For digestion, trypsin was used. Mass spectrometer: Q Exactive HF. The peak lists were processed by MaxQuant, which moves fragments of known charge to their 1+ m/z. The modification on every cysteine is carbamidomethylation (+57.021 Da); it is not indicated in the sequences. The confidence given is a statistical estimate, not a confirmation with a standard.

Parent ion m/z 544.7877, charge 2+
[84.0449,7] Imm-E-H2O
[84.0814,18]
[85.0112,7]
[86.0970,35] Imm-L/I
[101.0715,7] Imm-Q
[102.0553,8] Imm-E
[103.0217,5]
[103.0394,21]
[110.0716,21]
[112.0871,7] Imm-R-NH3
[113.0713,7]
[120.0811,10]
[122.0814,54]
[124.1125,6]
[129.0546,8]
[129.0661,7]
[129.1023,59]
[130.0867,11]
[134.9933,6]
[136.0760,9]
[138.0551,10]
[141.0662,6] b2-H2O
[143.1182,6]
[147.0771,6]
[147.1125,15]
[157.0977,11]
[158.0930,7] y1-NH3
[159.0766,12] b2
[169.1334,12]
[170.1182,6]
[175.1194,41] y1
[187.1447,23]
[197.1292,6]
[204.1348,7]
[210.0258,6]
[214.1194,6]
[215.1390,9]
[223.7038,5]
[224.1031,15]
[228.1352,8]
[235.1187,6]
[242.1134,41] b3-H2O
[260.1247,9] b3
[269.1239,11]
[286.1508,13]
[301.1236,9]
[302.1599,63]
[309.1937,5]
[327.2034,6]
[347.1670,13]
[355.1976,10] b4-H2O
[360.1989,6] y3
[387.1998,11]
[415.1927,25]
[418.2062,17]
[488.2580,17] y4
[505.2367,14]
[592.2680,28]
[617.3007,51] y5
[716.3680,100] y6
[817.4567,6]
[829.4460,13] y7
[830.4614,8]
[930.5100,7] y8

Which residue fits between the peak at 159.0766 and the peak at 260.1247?
The residue mass of threonine (T) is 101.0477, which matches the gap of 101.0481.

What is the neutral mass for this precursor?
That works out to 1087.561 Da: (m/z − 1.00728) × 2.

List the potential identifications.
#1 GTTIVEQNAR (0.99)

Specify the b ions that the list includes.
b2 and b3.

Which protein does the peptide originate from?
Lysophospholipase NTE1 (NTE1, Q04958, Saccharomyces cerevisiae), residues 827 to 836.

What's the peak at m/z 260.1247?
The peak at m/z 260.1247 is the ion b3, which here means the first 3 residues (GTT), charge 1+.